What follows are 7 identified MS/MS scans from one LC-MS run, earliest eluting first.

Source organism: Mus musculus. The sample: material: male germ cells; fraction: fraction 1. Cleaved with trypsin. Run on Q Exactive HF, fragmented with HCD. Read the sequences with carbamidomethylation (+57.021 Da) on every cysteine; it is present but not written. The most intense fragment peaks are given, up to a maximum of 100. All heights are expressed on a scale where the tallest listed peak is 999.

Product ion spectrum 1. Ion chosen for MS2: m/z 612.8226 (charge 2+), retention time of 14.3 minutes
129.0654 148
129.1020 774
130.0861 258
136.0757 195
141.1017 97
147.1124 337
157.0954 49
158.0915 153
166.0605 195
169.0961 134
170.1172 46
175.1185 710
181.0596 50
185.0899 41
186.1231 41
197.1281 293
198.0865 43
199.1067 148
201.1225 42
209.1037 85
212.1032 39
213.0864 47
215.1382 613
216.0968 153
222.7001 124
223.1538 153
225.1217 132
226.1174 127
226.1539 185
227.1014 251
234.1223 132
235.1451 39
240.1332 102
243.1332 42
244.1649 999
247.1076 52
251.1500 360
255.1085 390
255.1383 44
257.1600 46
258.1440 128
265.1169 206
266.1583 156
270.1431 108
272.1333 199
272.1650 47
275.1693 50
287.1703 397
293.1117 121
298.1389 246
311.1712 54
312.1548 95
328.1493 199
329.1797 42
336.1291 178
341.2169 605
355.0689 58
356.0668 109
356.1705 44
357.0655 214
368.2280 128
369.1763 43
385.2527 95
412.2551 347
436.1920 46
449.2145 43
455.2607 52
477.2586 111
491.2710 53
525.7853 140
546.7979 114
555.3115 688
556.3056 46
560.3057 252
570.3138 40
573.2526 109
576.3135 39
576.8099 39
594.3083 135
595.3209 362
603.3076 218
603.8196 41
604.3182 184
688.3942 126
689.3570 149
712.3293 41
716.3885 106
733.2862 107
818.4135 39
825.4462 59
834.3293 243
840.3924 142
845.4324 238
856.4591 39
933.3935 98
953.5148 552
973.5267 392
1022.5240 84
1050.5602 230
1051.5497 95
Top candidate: DRPSQQQPLR
Confidence: 0.99
Elemental formula: C50H85N19O17 | Explained intensity: 21% | Backbone bonds with an ion: 6 of 9 | From protein: Casein kinase I isoform gamma-1 (Csnk1g1, Q8BTH8) | Location: 358-367
Fragment ions: y1-NH3 158.0915, y1 175.1185, b2-NH3 255.1085, b2 272.1333, y3-NH3 368.2280, y3 385.2527, y8++ 477.2586, y9-NH3++ 546.7979, y9++ 555.3115, prec-H2O++ 603.8196, prec-NH3++ 604.3182, b6 712.3293, b7 840.3924, y7 856.4591, y8 953.5148

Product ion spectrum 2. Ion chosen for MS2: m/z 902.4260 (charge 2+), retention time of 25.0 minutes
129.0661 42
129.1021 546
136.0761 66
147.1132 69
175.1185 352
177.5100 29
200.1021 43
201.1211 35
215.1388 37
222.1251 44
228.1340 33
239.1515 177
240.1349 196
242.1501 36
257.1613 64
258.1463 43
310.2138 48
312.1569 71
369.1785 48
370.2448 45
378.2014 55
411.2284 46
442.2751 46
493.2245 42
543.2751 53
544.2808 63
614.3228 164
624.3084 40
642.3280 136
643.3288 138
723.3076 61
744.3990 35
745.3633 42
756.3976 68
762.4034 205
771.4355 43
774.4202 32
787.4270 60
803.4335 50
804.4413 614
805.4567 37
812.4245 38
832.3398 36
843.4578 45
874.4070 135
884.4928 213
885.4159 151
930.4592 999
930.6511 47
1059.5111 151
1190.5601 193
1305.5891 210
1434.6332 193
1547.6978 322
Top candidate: KQIEDMEPAPSSSSAAR
Confidence: 0.90
Elemental formula: C73H122N22O29S | Explained intensity: 48% | Backbone bonds with an ion: 7 of 16 | From protein: WD repeat-containing protein 70 (Wdr70, Q3TWF6) | Location: 75-91
Fragment ions: y1 175.1185, b2-H2O 239.1515, b2-NH3 240.1349, int QI 242.1501, b2 257.1613, b3 370.2448, b5 614.3228, b6 745.3633, b7 874.4070, y10 930.4592, y11 1059.5111, y12 1190.5601, y13 1305.5891, y14 1434.6332, y15 1547.6978

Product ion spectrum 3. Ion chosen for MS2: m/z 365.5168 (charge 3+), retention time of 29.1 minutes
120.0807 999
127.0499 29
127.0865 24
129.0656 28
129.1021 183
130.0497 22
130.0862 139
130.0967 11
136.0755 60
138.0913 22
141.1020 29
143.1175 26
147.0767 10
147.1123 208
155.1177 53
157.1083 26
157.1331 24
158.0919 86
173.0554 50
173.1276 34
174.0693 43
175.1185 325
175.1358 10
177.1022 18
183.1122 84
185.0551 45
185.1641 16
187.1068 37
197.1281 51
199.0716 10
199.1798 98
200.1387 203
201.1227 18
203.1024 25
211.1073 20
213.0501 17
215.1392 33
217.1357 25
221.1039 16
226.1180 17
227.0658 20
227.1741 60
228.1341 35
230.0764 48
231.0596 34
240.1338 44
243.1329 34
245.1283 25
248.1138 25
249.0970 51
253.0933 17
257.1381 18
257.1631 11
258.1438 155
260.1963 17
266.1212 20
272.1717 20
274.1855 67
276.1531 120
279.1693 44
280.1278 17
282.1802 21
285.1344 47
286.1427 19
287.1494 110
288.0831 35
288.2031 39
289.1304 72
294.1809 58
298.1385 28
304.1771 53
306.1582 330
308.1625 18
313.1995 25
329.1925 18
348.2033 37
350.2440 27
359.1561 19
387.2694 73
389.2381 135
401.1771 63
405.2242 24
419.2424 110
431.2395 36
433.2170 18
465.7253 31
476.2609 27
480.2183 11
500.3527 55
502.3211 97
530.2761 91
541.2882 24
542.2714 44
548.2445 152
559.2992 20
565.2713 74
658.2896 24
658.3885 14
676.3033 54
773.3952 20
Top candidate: FREDQIMR
Confidence: 0.99
Elemental formula: C46H75N15O14S | Explained intensity: 41% | Backbone bonds with an ion: 6 of 7 | From protein: Kinesin-like protein KIF15 (Kif15, Q6P9L6) | Location: 462-469
Fragment ions: imm(F) 120.0807, y1-H2O 157.1083, y1-NH3 158.0919, y1 175.1185, b2-NH3 287.1494, y2-NH3 289.1304, b2 304.1771, y2 306.1582, int RED 401.1771, a3 405.2242, y3 419.2424, b3 433.2170, y7-NH3++ 465.7253, y4-NH3 530.2761, b4 548.2445, b5-H2O 658.2896, b5 676.3033

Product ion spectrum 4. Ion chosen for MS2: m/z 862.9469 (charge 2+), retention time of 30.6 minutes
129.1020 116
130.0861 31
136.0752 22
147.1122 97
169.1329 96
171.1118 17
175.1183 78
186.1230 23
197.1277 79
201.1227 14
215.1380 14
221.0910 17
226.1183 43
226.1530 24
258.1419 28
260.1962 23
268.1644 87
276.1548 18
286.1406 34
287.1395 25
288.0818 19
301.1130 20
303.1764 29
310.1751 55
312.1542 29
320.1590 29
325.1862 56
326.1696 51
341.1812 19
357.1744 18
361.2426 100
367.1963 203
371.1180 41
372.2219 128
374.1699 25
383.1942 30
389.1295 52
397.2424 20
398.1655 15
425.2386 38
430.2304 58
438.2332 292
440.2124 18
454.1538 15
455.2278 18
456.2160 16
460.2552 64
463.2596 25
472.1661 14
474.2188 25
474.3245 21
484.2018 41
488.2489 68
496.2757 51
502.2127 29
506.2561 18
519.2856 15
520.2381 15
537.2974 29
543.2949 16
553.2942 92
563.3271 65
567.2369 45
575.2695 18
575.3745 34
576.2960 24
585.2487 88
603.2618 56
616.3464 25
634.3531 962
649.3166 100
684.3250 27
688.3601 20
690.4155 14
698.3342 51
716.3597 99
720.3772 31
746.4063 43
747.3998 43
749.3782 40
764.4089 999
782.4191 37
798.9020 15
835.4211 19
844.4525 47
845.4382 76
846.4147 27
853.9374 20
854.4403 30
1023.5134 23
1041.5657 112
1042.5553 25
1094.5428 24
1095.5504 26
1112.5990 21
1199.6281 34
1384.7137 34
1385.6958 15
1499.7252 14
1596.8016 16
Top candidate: KPDGQSAPVGLVSGEQR
Confidence: 0.90
Elemental formula: C72H121N23O26 | Explained intensity: 9% | Backbone bonds with an ion: 9 of 16 | From protein: DNA-directed RNA polymerase III subunit RPC5 (Polr3e, Q9CZT4) | Location: 444-460
Fragment ions: y1 175.1183, b2 226.1530, y2 303.1764, b3 341.1812, b7 684.3250, y16++ 798.9020, y8 845.4382, prec-H2O++ 853.9374, prec-NH3++ 854.4403, y10 1041.5657, y11 1112.5990, y12 1199.6281, y14 1384.7137, y15 1499.7252, y16 1596.8016

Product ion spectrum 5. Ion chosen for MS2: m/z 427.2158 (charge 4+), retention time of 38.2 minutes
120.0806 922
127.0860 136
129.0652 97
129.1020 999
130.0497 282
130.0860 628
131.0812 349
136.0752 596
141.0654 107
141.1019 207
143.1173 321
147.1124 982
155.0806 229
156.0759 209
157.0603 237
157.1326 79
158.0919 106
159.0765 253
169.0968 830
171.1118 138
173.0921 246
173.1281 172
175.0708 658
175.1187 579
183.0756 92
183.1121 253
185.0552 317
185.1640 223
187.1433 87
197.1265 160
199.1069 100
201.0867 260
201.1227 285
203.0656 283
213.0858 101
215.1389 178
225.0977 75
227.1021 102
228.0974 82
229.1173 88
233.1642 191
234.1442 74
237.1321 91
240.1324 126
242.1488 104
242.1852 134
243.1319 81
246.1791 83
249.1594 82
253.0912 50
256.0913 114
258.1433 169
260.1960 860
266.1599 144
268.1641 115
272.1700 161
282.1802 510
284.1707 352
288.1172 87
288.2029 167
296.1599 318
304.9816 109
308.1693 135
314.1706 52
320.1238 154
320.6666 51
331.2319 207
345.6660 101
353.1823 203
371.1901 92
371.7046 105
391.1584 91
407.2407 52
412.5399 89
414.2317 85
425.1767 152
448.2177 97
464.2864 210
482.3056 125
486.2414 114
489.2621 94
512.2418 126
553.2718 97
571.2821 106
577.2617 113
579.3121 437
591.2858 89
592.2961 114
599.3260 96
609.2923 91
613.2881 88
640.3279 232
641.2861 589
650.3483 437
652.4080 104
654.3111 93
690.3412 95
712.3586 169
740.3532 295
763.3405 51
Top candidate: EALGLSAELNHTADHK
Confidence: 0.90
Elemental formula: C72H116N22O26 | Explained intensity: 21% | Backbone bonds with an ion: 6 of 15 | From protein: N-alpha-acetyltransferase 16, NatA auxiliary subunit (Naa16, Q9DBB4) | Location: 843-858
Fragment ions: y1-H2O 129.1020, y1-NH3 130.0860, y1 147.1124, a2 173.0921, b2-H2O 183.0756, b2 201.0867, y2-H2O 266.1599, y2 284.1707, b3-H2O 296.1599, b3 314.1706, y6-H2O++ 345.6660, b4-H2O 353.1823, b4 371.1901, y5-H2O 553.2718, y5 571.2821

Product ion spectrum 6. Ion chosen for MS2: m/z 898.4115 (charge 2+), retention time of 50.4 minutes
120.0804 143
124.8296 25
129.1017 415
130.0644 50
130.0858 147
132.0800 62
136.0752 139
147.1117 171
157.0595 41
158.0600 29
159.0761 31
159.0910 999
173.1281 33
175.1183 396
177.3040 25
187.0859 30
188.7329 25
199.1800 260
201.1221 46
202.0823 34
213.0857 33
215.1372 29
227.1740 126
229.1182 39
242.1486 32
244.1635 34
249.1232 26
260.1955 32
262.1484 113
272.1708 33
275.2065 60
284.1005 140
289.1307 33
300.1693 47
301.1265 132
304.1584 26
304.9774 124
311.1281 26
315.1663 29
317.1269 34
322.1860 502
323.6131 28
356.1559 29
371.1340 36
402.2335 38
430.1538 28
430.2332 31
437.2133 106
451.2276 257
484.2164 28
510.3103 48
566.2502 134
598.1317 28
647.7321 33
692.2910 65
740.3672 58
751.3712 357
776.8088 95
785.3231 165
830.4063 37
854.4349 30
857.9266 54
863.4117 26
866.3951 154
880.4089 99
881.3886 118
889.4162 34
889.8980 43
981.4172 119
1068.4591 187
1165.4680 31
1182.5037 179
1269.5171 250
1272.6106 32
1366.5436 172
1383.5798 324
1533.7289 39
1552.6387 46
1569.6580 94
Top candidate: LLWNSNSDDGKDFER
Confidence: 0.99
Elemental formula: C77H114N22O28 | Explained intensity: 58% | Backbone bonds with an ion: 12 of 14 | From protein: Ribosome-releasing factor 2, mitochondrial (Gfm2, Q8R2Q4) | Location: 244-258
Fragment ions: imm(F) 120.0804, imm(W) 159.0910, y1 175.1183, a2 199.1800, int NS 202.0823, b2 227.1740, int LW 300.1693, int WN 301.1265, y2 304.1584, y3 451.2276, y4 566.2502, y12++ 692.2910, y6 751.3712, y13-NH3++ 776.8088, y13++ 785.3231, y7 866.3951, prec-H2O++ 889.4162, prec-NH3++ 889.8980, y8 981.4172, y9 1068.4591, y10-NH3 1165.4680, y10 1182.5037, y11 1269.5171, y12-NH3 1366.5436, y12 1383.5798, y13-NH3 1552.6387, y13 1569.6580

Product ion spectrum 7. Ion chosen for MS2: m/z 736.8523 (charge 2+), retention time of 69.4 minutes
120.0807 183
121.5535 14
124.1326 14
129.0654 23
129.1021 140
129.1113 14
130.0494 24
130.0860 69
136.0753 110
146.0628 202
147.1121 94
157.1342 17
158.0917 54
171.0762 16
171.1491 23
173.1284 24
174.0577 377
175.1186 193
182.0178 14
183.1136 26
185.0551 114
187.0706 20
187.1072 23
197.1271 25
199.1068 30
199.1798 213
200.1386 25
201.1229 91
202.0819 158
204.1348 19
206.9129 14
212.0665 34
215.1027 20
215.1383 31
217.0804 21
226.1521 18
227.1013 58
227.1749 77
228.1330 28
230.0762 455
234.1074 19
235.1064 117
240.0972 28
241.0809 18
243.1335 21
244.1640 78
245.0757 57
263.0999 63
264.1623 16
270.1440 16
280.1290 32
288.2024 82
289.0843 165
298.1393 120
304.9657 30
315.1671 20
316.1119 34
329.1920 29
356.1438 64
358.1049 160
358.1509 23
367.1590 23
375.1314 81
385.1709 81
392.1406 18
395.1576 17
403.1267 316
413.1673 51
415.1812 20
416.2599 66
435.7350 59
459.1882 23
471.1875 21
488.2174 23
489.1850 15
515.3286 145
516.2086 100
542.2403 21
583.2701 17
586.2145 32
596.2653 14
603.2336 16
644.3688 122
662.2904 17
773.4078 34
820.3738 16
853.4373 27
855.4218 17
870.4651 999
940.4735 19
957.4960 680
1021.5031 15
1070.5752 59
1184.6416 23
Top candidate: [Acetyl]-MDNLSPEEVQLR
Confidence: 0.99
Elemental formula: C61H101N17O23S | Explained intensity: 65% | Backbone bonds with an ion: 11 of 11 | From protein: Synaptosomal-associated protein 23 (Snap23, O09044) | Location: 1-12
Fragment ions: imm(R) 129.1113, a1 146.0628, y1-NH3 158.0917, int LS-CO 173.1284, b1 174.0577, y1 175.1186, int LS-H2O 183.1136, int PE-CO 199.1068, int NL-CO 200.1386, int LS 201.1229, int DN-CO 202.0819, int PE 227.1013, int NL 228.1330, int DN 230.0762, y2 288.2024, b2 289.0843, int NLS 315.1671, int PEE 356.1438, a3 375.1314, b3 403.1267, y3 416.2599, y7++ 435.7350, a4 488.2174, y4 515.3286, b4 516.2086, int PEEVQ 583.2701, b5-NH3 586.2145, b5 603.2336, y5 644.3688, y6 773.4078, y7-NH3 853.4373, y7 870.4651, y8-NH3 940.4735, y8 957.4960, y9 1070.5752